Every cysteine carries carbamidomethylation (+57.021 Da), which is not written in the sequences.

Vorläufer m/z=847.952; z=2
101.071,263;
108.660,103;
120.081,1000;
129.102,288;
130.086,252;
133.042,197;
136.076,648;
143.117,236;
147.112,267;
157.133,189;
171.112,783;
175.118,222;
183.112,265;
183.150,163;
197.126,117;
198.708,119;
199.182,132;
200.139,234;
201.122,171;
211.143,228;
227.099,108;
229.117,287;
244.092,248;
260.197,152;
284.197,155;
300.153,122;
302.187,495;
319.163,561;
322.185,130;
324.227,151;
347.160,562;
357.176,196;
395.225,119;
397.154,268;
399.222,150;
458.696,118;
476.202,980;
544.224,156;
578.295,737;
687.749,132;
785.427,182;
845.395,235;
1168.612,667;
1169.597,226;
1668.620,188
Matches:
* VAIDQPLISDTFFTK (confident, 99%)
Mods: none
Formula: C79H123N17O24
Calculated monoisotopic mass: 1693.8927 Da
Intensity explained: 37%
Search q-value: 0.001
Protein match: Oxidoreductase FAD/NAD(P)-binding domain-containing protein (PTTT1_LOCUS55217, A0A8J9SJS1)
Residues: 75-89
Organism: Phaeodactylum tricornutum
Neutral mass: 1693.889 Da
Ions assigned: 101.071 (imm. Q); 120.081 (imm. F); 129.102 (y(1)-H2O); 130.086 (y(1)-NH3); 143.117 (a(2)); 147.112 (y(1)); 171.112 (b(2)); 284.197 (b(3)); 300.153 (int(AID)); 324.227 (int(PLI)); 357.176 (int(IDQ)); 395.225 (y(3)); 399.222 (b(4)); 845.395 (y(7)); 1168.612 (y(10))

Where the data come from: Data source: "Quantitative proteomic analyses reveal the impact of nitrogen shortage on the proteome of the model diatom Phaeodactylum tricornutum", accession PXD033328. The biological source of the sample is Phaeodactylum tricornutum. The sample: strain: Pt1 CCMP2561; material: cells; time: 7 days. Protease for the digest: trypsin. Instrument: Q Exactive HF, HCD.